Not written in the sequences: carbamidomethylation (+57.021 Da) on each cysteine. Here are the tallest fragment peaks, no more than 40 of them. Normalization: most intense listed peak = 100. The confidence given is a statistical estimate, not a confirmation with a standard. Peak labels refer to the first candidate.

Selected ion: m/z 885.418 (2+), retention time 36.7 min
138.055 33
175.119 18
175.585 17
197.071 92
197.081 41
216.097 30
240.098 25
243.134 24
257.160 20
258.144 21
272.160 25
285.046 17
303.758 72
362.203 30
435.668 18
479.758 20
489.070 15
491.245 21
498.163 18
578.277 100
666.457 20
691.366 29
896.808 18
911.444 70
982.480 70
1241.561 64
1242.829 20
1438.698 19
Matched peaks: 362.203 y3 +SQK; 491.245 y4 +E; 578.277 y5 +S; 691.366 y6 +L; 911.444 y8 +GY; 982.480 y9 +A; 1241.561 y12 +GSD; 272.160 b3 +TGI; 257.160 y2-18; 258.144 y2-17; 216.097 internal SQ; 243.134 internal IE
Potential peptides:
1. TGIEQGSDAGYLSESQK (prob. 99%)
PTMs: none; Calculated mass: 1768.8115 Da; Matched intensity: 52%; Cleavages seen: 8 of 16; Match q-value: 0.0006; Precursor neutral mass: 1768.821 Da; Order taken from the database: T1-I3, E4-Q5, G6-D8, G10-Y11, S15-K17

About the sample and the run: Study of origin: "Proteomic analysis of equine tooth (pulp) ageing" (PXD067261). Species of origin: Equus caballus. Sample conditions: material: dental pulp of cheek tooth; extract: guanidine hydrochloride extract. The digest was prepared with trypsin. The spectra were recorded on Q Exactive HF.